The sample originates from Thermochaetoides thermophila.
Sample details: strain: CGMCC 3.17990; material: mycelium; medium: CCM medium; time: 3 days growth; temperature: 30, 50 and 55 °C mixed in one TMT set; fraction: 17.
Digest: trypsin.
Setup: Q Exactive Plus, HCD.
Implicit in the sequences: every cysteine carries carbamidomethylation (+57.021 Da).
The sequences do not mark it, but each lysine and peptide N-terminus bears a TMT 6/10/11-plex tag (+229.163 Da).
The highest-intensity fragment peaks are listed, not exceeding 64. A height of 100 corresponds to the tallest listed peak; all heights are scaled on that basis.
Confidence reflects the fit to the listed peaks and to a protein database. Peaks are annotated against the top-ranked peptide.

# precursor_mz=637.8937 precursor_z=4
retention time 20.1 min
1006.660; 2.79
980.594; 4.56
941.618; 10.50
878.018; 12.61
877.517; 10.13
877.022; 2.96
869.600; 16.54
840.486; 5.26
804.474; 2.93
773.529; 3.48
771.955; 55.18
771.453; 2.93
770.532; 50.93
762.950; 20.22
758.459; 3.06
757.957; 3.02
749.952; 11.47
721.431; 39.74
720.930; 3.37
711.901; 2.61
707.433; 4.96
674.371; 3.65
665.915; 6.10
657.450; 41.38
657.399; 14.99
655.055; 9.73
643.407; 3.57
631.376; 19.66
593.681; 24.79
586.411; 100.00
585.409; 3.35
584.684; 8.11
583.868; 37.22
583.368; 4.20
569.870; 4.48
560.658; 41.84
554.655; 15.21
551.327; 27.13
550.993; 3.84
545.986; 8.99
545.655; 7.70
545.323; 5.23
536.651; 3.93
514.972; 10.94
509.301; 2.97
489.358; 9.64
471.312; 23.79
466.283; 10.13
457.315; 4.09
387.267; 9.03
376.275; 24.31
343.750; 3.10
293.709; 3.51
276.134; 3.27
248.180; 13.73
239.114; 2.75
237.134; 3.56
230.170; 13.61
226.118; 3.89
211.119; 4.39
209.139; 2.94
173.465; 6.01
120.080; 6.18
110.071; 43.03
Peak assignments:
mz,ion
586.411,y(3)
771.955,b(10) 2+
770.532,y(5)
110.071,Imm-H
560.658,b(11) 3+
657.450,y(4)
721.431,b(9) 2+
583.868,b(7) 2+
593.681,b(12) 3+
376.275,y(1)
471.312,b(5) 2+
762.950,b(10)-H2O 2+
631.376,b(13) 3+
869.600,y(6)
657.399,b(8) 2+
230.170,intact tag
941.618,b(5)
655.055,b(14) 3+
489.358,y(2)
387.267,b(3) 2+
120.080,Imm-F
840.486,b(11) 2+
211.119,internal-TH-CO
536.651,y(12) 3+
226.118,internal-PQ
237.134,internal-HV
293.709,y(3) 2+
773.529,b(3)
276.134,internal-QF
343.750,b(2) 2+
209.139,internal-HV-CO
804.474,y(12) 2+
1006.660,y(7)
239.114,internal-TH
ID: KVSPAPQFQTHVLAPIK
ID confidence: 0.99
Formula: C111[13C]12H201N26[15N]3O28
Calculated mass: 2547.5509 Da
Mass error: -2.1 ppm
Share of listed intensity explained: 76%
Bonds covered: 13 of 16
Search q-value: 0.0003
Protein: Glutamate--tRNA ligase, mitochondrial (CTHT_0026980, G0S6V2)
Measured neutral mass: 2547.546 Da
Order not fixed by the main ion series: K1-V2, P4-A5, P6-Q7